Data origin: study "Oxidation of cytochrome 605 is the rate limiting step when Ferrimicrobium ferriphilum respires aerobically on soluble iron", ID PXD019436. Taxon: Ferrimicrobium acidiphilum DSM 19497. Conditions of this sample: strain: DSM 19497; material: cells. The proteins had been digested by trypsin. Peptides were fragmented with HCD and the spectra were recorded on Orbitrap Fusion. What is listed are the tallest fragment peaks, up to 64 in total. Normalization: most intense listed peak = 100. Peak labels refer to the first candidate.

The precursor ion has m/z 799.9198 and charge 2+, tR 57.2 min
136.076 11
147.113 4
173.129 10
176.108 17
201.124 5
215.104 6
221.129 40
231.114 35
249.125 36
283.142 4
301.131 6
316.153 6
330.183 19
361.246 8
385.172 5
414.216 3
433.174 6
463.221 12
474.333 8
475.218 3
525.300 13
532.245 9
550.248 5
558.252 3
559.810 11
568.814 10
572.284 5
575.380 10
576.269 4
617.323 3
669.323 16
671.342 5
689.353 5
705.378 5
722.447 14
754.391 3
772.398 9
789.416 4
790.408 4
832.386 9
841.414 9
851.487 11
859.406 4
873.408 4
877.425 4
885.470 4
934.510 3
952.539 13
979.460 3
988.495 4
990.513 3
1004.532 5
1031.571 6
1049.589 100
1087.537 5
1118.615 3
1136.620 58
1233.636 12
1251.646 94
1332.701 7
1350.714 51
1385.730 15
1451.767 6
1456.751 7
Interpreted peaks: y1 = 147.113; y3 = 361.246; y4 = 474.333; y5 = 575.380; y6 = 722.447; y7 = 851.487; y8 = 952.539; y9 = 1049.589; y9^2 = 525.300; y10 = 1136.620; y10^2 = 568.814; y11 = 1251.646; y12 = 1350.714; y13 = 1451.767; b2 = 249.125; b4 = 463.221; b5 = 550.248; y9-H2O = 1031.571; y10-H2O = 1118.615; y10-H2O^2 = 559.810; y11-H2O = 1233.636; y11-H2O^2 = 617.323; y12-H2O = 1332.701; b2-H2O = 231.114; b3-H2O = 330.183; b5-H2O = 532.245; a2 = 221.129; int TV-CO = 173.129; int TV = 201.124; int VD = 215.104; int TVD = 316.153; int PTQ(+0.98)F = 475.218; int PTQ(+0.98)FT = 576.269; int PTQ(+0.98)FTL = 689.353
Best hit: FTVDSPTQ(+0.98)FTLTLK (confident)
Modified residues: deamidation on Q8
Theoretical neutral mass: 1597.8239 Da
Error: +0.7 ppm
Intensity explained: 77%
Backbone bonds with an ion: 12 of 13
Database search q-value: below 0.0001
Neutral mass: 1597.825 Da
Order not fixed by the main ion series: T12-L13